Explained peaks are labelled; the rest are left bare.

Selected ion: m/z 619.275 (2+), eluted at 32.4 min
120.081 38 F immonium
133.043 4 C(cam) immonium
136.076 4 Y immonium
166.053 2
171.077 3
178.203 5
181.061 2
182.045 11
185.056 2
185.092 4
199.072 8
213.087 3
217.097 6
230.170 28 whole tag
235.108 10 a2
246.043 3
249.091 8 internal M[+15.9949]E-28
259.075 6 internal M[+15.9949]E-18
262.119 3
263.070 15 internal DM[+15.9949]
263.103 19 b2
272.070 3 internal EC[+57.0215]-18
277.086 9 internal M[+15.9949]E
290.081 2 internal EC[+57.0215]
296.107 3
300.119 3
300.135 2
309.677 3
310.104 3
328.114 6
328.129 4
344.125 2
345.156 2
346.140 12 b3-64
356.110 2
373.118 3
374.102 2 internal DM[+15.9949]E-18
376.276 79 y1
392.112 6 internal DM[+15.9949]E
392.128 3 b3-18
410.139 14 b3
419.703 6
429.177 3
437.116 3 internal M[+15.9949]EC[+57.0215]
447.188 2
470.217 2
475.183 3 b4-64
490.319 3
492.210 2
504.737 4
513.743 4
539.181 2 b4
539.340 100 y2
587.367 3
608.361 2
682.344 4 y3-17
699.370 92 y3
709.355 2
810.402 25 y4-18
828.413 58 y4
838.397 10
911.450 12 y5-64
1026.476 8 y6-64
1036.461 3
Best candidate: FDM[+15.9949]EC[+57.0215]YK[+229.1629] - very high
PTMs: oxidation on M3, carbamidomethylation on C5 and a TMT 6/10/11-plex tag on K7
Chemical formula: C51[13C]4H81N10[15N]O17S2
Backbone bonds with an ion: 5 of 6
Source protein: Cytochrome P450 3A11 (Cyp3a11, Q64459)
Residues: 60-66
Organism: Mus musculus

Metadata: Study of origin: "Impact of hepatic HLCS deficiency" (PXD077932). Derived from Mus musculus. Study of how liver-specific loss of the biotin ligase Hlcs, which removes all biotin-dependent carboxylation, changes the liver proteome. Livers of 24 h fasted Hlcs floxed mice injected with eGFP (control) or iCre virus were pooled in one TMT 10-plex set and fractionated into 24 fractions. Sample details: run type: fraction series; material: liver; genotype: Hlcs floxed; time: 24 h fasted; tmt mix: eGFP-injected control and iCre-injected Hlcs liver knockout; fraction: 7. Enzymatic digestion was performed using trypsin. Instrument = Orbitrap Fusion Lumos; fragmentation = HCD.